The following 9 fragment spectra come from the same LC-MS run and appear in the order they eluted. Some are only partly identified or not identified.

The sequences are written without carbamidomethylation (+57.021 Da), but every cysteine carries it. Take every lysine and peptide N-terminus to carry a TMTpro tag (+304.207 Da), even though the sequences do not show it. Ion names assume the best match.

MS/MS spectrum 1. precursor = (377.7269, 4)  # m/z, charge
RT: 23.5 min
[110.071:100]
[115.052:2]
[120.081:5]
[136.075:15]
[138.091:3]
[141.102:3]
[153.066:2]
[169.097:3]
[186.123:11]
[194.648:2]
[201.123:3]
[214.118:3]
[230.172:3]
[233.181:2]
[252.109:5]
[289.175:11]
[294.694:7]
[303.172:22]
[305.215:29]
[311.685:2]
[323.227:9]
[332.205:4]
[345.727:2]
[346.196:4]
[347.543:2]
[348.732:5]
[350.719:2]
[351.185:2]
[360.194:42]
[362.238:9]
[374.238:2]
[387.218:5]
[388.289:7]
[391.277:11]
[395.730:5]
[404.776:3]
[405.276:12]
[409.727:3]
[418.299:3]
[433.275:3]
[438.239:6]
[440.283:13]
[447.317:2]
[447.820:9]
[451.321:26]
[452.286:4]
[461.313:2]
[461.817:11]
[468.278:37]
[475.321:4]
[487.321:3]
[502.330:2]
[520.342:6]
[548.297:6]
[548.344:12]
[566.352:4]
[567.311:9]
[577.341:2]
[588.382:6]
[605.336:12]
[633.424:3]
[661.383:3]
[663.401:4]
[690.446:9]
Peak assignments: 451.321 [y1 +K] | 520.342 [y2 +S(-h2o)] | 633.424 [y3 +L] | 690.446 [y4 +G] | 345.727 [y4^2] | 452.286 [y6^2 +NV] | 347.543 [y7^3 +H] | 468.278 [b1 +Y] | 605.336 [b2 +H] | 303.172 [b2^2] | 360.194 [b3^2 +N] | 409.727 [b4^2 +V] | 438.239 [b5^2 +G] | 502.330 [y2-18] | 351.185 [b3-18^2] | 440.283 [a1] | 577.341 [a2] | 186.123 [int(NV-28)] | 214.118 [int(NV)] | 252.109 [int(HN)] | 110.071 [H immonium] | 136.075 [Y immonium] | 305.215 [cleaved tag]
Top hit: YHNVGLS(-h2o)K [probable]

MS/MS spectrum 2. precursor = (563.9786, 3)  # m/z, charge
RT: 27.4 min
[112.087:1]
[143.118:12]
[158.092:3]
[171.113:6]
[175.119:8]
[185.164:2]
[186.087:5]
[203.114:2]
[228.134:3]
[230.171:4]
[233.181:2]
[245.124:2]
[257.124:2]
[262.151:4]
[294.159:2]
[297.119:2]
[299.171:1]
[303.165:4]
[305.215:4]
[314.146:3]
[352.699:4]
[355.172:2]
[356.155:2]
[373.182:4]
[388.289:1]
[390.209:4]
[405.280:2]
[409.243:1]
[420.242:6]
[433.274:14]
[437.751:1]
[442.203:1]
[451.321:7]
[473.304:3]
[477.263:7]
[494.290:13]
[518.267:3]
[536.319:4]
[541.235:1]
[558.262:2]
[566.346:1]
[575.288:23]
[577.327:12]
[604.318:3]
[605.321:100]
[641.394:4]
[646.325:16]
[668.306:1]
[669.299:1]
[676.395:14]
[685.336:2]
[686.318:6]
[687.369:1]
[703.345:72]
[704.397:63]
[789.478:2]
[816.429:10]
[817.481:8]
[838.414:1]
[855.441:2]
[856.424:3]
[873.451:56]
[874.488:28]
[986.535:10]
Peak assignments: 175.119 [y1 +R] | 262.151 [y2 +S] | 390.209 [y3 +Q] | 518.267 [y4 +Q] | 575.288 [y5 +G] | 646.325 [y6 +A] | 703.345 [y7 +G] | 816.429 [y8 +I] | 873.451 [y9 +G] | 986.535 [y10 +I] | 420.242 [b1 +N(deam)] | 477.263 [b2 +G] | 605.321 [b3 +Q] | 817.481 [b5 +VI] | 874.488 [b6 +G] | 158.092 [y1-17] | 245.124 [y2-17] | 373.182 [y3-17] | 558.262 [y5-17] | 685.336 [y7-18] | 686.318 [y7-17] | 855.441 [y9-18] | 856.424 [y9-17] | 687.369 [b4-17] | 577.327 [a3] | 789.478 [a5] | 143.118 [int(IG-28)] | 171.113 [int(IG)] | 186.087 [int(GQ)] | 228.134 [int(QV)] | 257.124 [int(QQ)] | 299.171 [int(GIGA)] | 314.146 [int(GQQ)] | 112.087 [R-17 immonium] | 305.215 [cleaved tag]
Top hit: N(deam)GQVIGIGAGQQSR [confident]

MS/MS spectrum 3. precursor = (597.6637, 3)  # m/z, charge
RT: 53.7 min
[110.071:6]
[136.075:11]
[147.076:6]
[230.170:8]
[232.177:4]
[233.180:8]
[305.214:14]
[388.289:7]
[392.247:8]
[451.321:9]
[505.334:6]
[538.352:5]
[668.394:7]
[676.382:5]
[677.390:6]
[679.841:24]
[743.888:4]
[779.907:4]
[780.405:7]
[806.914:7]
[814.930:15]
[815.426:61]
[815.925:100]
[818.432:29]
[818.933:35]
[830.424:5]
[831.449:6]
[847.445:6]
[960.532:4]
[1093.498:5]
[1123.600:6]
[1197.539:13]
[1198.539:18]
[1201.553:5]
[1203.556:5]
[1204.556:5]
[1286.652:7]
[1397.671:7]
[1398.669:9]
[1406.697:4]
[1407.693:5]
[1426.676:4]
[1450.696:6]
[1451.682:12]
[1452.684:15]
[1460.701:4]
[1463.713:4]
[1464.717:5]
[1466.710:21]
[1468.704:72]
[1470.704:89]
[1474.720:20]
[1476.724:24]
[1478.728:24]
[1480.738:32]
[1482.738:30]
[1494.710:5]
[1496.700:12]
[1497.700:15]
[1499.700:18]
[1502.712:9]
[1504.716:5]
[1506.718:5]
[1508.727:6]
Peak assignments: 451.321 [y1 +K] | 538.352 [y2 +S] | 847.445 [y5 +TGE(na)] | 960.532 [y6 +I] | 1123.600 [y7 +Y] | 1286.652 [y8 +Y] | 392.247 [b1 +S] | 505.334 [b2 +I] | 668.394 [b3 +Y] | 830.424 [y5-17] | 136.075 [Y immonium] | 305.214 [cleaved tag]
Top hit: SIYYITGESK plus a sodium ion in place of a proton (+21.982 Da), site not determined [possible]

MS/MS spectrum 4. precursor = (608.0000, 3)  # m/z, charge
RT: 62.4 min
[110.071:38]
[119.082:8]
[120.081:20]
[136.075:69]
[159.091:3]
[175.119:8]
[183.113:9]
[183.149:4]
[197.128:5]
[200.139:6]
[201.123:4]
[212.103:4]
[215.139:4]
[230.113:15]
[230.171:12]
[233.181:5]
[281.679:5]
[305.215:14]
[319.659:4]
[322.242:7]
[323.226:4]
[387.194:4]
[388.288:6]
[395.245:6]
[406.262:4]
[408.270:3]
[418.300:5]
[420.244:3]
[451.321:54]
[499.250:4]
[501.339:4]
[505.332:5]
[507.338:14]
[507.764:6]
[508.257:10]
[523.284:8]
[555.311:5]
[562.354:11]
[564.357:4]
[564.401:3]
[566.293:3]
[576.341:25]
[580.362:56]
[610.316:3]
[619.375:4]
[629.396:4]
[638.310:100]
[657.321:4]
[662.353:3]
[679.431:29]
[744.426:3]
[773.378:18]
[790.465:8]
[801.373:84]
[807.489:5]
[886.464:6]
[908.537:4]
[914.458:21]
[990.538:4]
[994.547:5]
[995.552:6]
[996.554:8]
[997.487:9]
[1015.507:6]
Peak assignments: 451.321 [y1 +K] | 580.362 [y2 +E] | 679.431 [y3 +V] | 807.489 [y4 +Q] | 908.537 [y5 +T] | 523.284 [b1 +W(diox)] | 638.310 [b2 +D] | 801.373 [b3 +Y] | 914.458 [b4 +L] | 1015.507 [b5 +T] | 562.354 [y2-18] | 281.679 [y2-18^2] | 790.465 [y4-17] | 395.245 [y4-18^2] | 997.487 [b5-18] | 610.316 [a2] | 773.378 [a3] | 886.464 [a4] | 197.128 [int(LT-18)] | 212.103 [int(TQ-18)] | 215.139 [int(LT)] | 230.113 [int(TQ)] | 136.075 [Y immonium] | 159.091 [W immonium] | 305.215 [cleaved tag]
Top hit: W(diox)DYLTQVEK [probable]

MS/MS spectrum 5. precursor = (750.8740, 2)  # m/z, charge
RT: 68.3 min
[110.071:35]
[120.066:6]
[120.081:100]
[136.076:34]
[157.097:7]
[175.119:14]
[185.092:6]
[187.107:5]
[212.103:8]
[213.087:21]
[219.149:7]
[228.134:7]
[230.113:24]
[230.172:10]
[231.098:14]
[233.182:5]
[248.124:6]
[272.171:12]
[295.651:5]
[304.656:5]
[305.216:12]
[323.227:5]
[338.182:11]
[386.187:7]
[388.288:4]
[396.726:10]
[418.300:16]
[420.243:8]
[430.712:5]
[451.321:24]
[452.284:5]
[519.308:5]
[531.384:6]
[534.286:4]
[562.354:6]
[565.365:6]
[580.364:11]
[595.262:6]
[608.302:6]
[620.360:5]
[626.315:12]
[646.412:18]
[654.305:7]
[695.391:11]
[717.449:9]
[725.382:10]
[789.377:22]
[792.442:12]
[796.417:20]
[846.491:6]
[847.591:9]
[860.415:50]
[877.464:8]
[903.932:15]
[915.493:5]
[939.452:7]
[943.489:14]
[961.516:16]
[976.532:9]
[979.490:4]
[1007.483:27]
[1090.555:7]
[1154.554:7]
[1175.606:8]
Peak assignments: 120.066 [y1 +T] | 248.124 [y2 +Q] | 626.315 [b3 +M(ox)SS] | 789.377 [b4 +Y] | 860.415 [b5 +A] | 1007.483 [b6 +F] | 1154.554 [b7 +F] | 230.113 [y2-18] | 231.098 [y2-17] | 608.302 [b3-18] | 725.382 [b4-64] | 796.417 [b5-64] | 943.489 [b6-64] | 1090.555 [b7-64] | 979.490 [a6] | 120.081 [F immonium] | 136.076 [Y immonium] | 305.216 [cleaved tag]
Top hit: M(ox)SSYAFFVQT [confident]

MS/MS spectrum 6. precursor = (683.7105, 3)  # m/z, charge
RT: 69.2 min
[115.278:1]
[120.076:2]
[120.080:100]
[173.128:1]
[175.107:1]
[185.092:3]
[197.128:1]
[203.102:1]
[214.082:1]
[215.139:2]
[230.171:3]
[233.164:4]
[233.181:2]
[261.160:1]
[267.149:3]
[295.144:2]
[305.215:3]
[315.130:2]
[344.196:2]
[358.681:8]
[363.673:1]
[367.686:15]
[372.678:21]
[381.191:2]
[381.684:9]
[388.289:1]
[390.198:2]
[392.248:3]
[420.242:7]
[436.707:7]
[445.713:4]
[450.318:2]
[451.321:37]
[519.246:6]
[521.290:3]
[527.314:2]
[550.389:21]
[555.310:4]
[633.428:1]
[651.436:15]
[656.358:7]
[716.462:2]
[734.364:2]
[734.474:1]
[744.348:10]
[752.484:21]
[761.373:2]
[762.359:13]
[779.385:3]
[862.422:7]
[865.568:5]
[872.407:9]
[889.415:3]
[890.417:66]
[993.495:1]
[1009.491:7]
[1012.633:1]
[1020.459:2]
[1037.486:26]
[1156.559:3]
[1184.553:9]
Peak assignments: 451.321 [y1 +K] | 550.389 [y2 +V] | 651.436 [y3 +T] | 752.484 [y4 +T] | 865.568 [y5 +I] | 1012.633 [y6 +F] | 420.242 [b1 +D] | 521.290 [b2 +T] | 762.359 [b5 +N(-nh3)GS] | 890.417 [b6 +Q] | 1037.486 [b7 +F] | 1184.553 [b8 +F] | 633.428 [y3-18] | 734.474 [y4-18] | 744.348 [b5-18] | 872.407 [b6-18] | 1020.459 [b7-17] | 392.248 [a1] | 734.364 [a5] | 862.422 [a6] | 1009.491 [a7] | 1156.559 [a8] | 175.107 [int(TT-28)] | 185.092 [int(TT-18)] | 197.128 [int(IT-18)] | 203.102 [int(TT)] | 215.139 [int(IT)] | 233.164 [int(FI-28)] | 261.160 [int(FI)] | 267.149 [int(FF-28)] | 295.144 [int(FF)] | 120.080 [F immonium] | 305.215 [cleaved tag]
Top hit: DTN(-nh3)GSQFFITTVK [likely]; or DTNGSQ(-nh3)FFITTVK [unlikely]
Same sequence; the site is what is uncertain.

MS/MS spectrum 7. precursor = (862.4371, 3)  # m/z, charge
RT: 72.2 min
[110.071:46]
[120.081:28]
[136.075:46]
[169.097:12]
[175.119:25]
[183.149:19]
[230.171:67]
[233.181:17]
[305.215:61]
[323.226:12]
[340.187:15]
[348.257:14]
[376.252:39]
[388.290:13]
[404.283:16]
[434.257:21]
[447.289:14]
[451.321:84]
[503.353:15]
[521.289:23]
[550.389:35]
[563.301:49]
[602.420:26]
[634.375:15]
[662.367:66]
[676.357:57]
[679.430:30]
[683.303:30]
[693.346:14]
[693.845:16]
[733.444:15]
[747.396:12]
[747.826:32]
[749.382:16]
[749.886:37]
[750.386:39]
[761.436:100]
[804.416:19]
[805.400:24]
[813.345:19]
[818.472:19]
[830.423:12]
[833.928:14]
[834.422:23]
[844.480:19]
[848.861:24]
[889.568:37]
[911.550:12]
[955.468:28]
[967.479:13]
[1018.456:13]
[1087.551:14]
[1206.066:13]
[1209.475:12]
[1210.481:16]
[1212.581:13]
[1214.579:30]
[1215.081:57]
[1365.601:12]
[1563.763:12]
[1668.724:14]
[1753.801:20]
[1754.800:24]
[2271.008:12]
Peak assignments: 451.321 [y1 +K] | 550.389 [y2 +V] | 679.430 [y3 +E] | 889.568 [y5 +PI] | 955.468 [y14^2] | 376.252 [b1 +A] | 447.289 [b2 +A] | 676.357 [b4 +ND] | 747.396 [b5 +A] | 804.416 [b6 +G] | 967.479 [b7 +Y] | 1365.601 [b10 +FND(na)] | 348.257 [a1] | 340.187 [int(PIE)] | 120.081 [F immonium] | 136.075 [Y immonium] | 305.215 [cleaved tag]
Top hit: AANDAGYFNDEMAPIEVK and a sodium ion in place of a proton (+21.982 Da), position not fixed by the fragments [probable]

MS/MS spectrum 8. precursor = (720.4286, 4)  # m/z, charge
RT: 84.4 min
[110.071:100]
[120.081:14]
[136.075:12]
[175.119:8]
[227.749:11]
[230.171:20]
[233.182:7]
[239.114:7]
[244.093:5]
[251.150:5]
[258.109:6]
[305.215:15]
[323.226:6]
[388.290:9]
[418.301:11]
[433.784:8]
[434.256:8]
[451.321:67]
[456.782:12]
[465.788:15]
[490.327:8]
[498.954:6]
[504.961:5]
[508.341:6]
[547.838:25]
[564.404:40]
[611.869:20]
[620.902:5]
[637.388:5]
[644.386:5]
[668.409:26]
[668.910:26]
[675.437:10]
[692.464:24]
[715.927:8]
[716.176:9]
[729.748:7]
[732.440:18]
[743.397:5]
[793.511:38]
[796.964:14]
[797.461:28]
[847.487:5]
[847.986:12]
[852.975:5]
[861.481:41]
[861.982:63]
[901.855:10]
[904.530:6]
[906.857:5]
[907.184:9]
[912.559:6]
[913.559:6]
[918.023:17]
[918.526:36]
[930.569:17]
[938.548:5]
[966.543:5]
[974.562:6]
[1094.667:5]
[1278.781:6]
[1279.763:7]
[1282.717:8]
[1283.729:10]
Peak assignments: 451.321 [y1 +K] | 564.404 [y2 +L] | 692.464 [y3 +Q] | 793.511 [y4 +T] | 930.569 [y5 +H] | 465.788 [y5^2] | 434.256 [b1 +E] | 433.784 [b2^2 +K] | 490.327 [b3^2 +I] | 1094.667 [b4 +D] | 547.838 [b4^2] | 611.869 [b5^2 +Q] | 668.409 [b6^2 +L] | 732.440 [b7^2 +Q] | 796.964 [b8^2 +E] | 861.481 [b9^2 +E] | 918.023 [b10^2 +L] | 974.562 [b11^2 +L] | 675.437 [y3-17] | 912.559 [y5-18] | 456.782 [y5-18^2] | 852.975 [b9-17^2] | 715.927 [precursor-17^4] | 239.114 [int(HT)] | 244.093 [int(DQ)] | 251.150 [int(LH)] | 258.109 [int(QE)] | 110.071 [H immonium] | 305.215 [cleaved tag] | 668.910 [b6^2 M+1] | 716.176 [precursor-17^4 M+1] | 797.461 [b8^2 M+1] | 861.982 [b9^2 M+1] | 913.559 [y5-18 M+1] | 918.526 [b10^2 M+1]
Top hit: EKIDQLQEELLHTQLK picked at isotope +1 [confident]

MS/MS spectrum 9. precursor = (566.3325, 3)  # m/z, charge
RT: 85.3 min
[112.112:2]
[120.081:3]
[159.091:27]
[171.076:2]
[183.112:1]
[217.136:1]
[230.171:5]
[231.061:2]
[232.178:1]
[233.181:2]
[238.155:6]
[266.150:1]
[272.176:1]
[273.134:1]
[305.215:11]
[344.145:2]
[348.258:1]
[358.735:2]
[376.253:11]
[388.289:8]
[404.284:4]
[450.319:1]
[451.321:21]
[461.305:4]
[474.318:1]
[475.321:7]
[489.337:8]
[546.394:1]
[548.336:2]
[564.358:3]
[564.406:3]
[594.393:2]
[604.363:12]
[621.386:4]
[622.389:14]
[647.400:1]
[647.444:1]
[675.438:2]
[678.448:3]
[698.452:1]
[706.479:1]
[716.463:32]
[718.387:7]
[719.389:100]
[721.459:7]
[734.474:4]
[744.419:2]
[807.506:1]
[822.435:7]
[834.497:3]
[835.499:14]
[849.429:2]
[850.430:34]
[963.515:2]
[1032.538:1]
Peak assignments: 451.321 [y1 +K] | 564.406 [y2 +L] | 647.444 [y3 +T(-h2o)] | 734.474 [y4 +S] | 376.253 [b1 +A] | 489.337 [b2 +L] | 604.363 [b3 +D] | 719.389 [b4 +D] | 850.430 [b5 +M] | 963.515 [b6 +I] | 546.394 [y2-18] | 716.463 [y4-18] | 358.735 [y4-18^2] | 1032.538 [b7-18] | 348.258 [a1] | 822.435 [a5] | 171.076 [int(ST(-h2o))] | 231.061 [int(DD)] | 344.145 [int(LDD)] | 305.215 [cleaved tag]
Top hit: ALDDMIST(-h2o)LK [likely]; or ALDDMIS(-h2o)TLK [unlikely]
Same sequence; the site is what is uncertain.

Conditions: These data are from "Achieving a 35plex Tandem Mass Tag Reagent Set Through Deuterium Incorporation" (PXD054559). Derived from Homo sapiens. Sample conditions: material: cells. The digest was prepared with trypsin. Fragmentation = HCD.